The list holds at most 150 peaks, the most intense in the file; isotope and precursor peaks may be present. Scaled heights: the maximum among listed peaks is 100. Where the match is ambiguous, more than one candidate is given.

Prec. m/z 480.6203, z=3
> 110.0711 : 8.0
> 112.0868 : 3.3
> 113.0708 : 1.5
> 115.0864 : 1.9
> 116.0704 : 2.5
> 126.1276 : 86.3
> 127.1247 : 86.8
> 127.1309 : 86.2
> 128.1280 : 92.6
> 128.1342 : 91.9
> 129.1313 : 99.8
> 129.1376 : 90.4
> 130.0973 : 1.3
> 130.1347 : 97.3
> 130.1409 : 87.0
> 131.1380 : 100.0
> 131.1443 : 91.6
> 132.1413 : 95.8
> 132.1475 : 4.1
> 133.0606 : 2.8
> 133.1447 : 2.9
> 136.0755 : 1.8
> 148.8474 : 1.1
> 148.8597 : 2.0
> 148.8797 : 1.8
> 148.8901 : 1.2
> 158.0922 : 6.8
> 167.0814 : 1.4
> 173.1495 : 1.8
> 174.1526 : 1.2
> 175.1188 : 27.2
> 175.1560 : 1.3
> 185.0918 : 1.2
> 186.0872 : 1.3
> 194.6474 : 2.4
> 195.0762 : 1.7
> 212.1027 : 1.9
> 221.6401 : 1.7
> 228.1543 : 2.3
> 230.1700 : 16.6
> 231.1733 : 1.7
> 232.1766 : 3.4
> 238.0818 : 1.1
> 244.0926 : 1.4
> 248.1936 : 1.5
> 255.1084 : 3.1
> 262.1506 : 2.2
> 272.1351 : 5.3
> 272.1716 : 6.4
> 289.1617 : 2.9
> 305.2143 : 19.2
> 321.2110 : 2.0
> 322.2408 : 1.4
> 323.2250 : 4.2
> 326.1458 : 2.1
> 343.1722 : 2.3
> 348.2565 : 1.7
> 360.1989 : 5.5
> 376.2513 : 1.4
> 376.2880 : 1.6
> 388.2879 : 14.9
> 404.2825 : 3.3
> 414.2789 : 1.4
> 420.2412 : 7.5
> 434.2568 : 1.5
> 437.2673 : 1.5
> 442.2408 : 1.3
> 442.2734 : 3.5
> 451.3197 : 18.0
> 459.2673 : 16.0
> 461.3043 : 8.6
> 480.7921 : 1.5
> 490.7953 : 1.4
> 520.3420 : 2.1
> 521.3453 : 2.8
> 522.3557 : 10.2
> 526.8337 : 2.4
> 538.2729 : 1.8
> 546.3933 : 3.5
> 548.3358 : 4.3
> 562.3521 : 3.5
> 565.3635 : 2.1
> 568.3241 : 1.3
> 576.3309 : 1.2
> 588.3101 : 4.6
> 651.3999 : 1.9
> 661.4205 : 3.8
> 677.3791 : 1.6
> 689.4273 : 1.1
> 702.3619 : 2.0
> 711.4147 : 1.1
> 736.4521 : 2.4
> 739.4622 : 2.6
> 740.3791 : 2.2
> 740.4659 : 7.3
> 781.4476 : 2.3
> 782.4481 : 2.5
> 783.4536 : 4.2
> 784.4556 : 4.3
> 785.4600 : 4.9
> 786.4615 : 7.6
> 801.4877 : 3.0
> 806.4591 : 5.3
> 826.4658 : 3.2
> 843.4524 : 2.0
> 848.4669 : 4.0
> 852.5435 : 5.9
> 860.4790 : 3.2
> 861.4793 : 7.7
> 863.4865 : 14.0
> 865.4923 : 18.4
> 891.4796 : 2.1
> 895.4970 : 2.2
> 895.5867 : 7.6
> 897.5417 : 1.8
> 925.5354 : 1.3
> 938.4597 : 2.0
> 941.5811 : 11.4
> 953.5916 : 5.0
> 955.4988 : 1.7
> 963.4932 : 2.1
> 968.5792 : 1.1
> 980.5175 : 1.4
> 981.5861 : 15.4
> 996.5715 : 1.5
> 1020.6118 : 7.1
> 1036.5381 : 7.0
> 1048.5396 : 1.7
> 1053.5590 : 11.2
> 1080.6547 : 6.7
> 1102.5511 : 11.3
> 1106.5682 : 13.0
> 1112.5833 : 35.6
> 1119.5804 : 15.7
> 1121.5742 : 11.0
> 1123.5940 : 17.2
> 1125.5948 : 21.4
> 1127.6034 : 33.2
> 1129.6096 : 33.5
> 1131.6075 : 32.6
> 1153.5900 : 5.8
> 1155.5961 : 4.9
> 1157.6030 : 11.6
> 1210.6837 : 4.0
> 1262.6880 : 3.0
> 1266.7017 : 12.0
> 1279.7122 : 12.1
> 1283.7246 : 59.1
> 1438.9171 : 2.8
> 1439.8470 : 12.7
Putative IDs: {"(+304.21)-DK(+304.21)EVANR": "probable"}
PTMs: a TMTpro tag on the N-terminus and a TMTpro tag on K2
Chemical formula: C49[13C]14H108N14[15N]4O19
Intensity explained: 65%
Backbone bonds with an ion: 6 of 6
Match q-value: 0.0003
Species: Mus musculus
Measured neutral mass: 1438.839 Da
Order not shown by the fragments: none
Annotation: imm. R-NH3 112.0868, reporter ion 126.1276, reporter ion 127.1247, reporter ion 127.1309, reporter ion 128.1280, reporter ion 128.1342, reporter ion 129.1313, reporter ion 129.1376, reporter ion 130.1347, reporter ion 130.1409, reporter ion 131.1380, reporter ion 131.1443, reporter ion 132.1413, reporter ion 132.1475, reporter ion 133.1447, y1-NH3 158.0922, y1 175.1188, y2-NH3 272.1351, y2 289.1617, cleaved tag 305.2143, y3-NH3 343.1722, y3 360.1989, b1 420.2412, y4-NH3 442.2408, y4 459.2673, y5 588.3101, b2 852.5435, a3 953.5916, b3 981.5861, y6 1020.6118, b4 1080.6547, precursor 1439.8470

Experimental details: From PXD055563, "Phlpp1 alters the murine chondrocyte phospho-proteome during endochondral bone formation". Organism: Mus musculus. Recorded for this sample: material: chondrocytes; extract: total protein (unenriched); fraction: 01. Digestion protease: trypsin. The experiment used Orbitrap Fusion Lumos as its mass spectrometer.